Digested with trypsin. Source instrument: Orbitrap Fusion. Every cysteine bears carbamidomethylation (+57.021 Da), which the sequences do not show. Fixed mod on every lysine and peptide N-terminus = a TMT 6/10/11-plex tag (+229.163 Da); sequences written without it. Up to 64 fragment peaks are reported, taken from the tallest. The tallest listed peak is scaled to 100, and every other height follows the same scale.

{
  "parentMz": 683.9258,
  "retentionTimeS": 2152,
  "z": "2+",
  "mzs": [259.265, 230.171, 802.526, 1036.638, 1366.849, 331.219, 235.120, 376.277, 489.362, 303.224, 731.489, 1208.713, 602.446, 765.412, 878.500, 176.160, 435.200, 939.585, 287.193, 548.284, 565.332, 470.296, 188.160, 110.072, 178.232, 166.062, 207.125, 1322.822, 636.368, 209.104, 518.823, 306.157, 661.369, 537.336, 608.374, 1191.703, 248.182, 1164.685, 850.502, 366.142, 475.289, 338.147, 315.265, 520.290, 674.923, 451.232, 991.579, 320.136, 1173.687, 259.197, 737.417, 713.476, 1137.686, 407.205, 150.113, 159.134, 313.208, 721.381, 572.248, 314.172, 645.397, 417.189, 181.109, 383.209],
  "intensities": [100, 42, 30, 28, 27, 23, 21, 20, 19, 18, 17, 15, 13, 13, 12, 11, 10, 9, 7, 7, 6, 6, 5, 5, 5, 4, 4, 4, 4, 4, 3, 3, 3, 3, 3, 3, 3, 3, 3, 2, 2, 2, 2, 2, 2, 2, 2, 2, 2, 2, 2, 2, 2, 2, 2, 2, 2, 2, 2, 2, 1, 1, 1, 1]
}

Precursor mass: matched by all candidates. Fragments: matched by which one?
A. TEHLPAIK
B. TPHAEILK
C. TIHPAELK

The peptide is TPHAEILK (B). b and y ions that find a matching peak: 7 for A, 16 for B and 7 for C.

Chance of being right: 99%
Peak annotations: 110.07 -> Imm-H, 181.11 -> internal HA-CO, 207.13 -> internal PH-CO, 209.10 -> internal HA, 230.17 -> whole tag, 235.12 -> internal PH, 303.22 -> a1, 306.16 -> internal PHA, 314.17 -> internal AEI, 320.14 -> internal HAE-H2O, 331.22 -> b1, 338.15 -> internal HAE, 376.28 -> y1, 383.21 -> b5²⁺, 435.20 -> internal PHAE, 451.23 -> internal HAEI, 470.30 -> y6²⁺, 489.36 -> y2, 518.82 -> y7²⁺, 537.34 -> a3, 548.28 -> internal PHAEI, 565.33 -> b3, 602.45 -> y3, 608.37 -> a4, 636.37 -> b4, 661.37 -> internal PHAEIL, 674.92 -> prec-H2O²⁺, 713.48 -> y4-H2O, 731.49 -> y4, 737.42 -> a5, 765.41 -> b5, 802.53 -> y5, 850.50 -> a6, 878.50 -> b6, 939.59 -> y6, 991.58 -> b7, 1036.64 -> y7, 1366.85 -> prec